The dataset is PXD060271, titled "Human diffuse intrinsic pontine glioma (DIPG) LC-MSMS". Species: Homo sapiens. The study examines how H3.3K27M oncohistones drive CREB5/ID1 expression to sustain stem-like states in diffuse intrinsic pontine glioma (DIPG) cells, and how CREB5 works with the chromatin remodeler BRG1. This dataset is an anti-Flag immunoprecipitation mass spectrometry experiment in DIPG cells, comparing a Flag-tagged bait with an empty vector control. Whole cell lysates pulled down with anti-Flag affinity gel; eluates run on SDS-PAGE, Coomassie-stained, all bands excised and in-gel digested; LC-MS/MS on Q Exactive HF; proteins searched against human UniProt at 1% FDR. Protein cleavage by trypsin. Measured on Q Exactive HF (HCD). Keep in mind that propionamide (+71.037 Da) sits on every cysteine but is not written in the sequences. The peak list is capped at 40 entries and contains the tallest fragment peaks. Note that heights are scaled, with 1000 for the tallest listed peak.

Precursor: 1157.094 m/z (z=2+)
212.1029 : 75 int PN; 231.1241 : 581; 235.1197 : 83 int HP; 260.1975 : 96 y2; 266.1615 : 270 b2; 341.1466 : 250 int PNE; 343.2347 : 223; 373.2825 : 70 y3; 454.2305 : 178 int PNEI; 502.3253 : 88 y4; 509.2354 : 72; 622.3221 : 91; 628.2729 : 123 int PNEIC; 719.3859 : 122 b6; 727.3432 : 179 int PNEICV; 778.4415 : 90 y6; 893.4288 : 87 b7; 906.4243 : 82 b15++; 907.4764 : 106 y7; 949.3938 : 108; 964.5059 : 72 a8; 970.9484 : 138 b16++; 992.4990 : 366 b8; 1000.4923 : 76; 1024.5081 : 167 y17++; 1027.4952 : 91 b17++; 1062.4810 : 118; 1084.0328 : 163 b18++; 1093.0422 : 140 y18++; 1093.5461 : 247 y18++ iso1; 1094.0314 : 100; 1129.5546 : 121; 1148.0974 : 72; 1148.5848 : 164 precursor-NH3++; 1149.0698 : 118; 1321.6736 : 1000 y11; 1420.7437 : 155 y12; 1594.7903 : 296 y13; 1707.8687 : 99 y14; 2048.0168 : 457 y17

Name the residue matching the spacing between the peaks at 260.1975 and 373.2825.
The residue matching the gap of 113.0850 is leucine or isoleucine (L/I), residue mass 113.0841.

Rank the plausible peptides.
KHPNEICVPMSVEFEELLK - 99%

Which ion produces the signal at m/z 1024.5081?
Ion y17++ is the peak at m/z 1024.5081: the last 17 residues (PNEICVPMSVEFEELLK), charge 2+.

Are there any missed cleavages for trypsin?
1 missed: after K1.

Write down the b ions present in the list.
b2, b6, b7, b8, b15, b16, b17 and b18.

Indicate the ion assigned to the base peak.
It is y11 at m/z 1321.6736: the last 11 residues (PMSVEFEELLK), charge 1+.